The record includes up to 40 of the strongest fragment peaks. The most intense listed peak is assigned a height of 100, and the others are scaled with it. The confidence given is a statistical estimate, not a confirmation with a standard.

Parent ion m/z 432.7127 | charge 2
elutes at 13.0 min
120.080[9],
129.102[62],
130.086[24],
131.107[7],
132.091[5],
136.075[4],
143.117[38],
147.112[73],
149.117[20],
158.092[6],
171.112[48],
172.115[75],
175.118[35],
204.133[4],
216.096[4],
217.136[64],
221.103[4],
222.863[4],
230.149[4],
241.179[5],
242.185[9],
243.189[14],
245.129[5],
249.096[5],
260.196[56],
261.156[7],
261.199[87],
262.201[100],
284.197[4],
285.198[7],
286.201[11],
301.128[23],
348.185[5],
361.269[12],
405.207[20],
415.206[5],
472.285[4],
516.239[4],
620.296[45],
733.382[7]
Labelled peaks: y1 +K at 147.112 | y2 +G at 204.133 | y3 +G at 261.156 | y4 +S at 348.185 | y5 +G at 405.207 | y7 +SQ at 620.296 | y8 +I at 733.382 | b2 +MI at 245.129 | y1-H2O at 129.102 | y1-NH3 at 130.086 | y6-NH3 at 516.239 | a2 at 217.136
Proposed peptides: {"MISQGSGGK": 0.99}
Modified residues: none | Chemical formula: C34H61N11O13S | Calculated mass: 863.4171 Da | Precursor mass error: -7.2 ppm | Explained intensity: 35% | Protein: CCR4-NOT transcription complex subunit 10 (Cnot10, Q8BH15) | Location: 178-186 | Taxon: Mus musculus | Measured neutral mass: 863.411 Da | Residues the ladder does not order: S3-Q4

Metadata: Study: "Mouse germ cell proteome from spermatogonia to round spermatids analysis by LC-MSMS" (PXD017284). Sample source (organism): Mus musculus. Recorded for this sample: material: male germ cells; fraction: fraction 2. Digestion enzyme: trypsin. Recorded with HCD fragmentation (instrument: Q Exactive HF).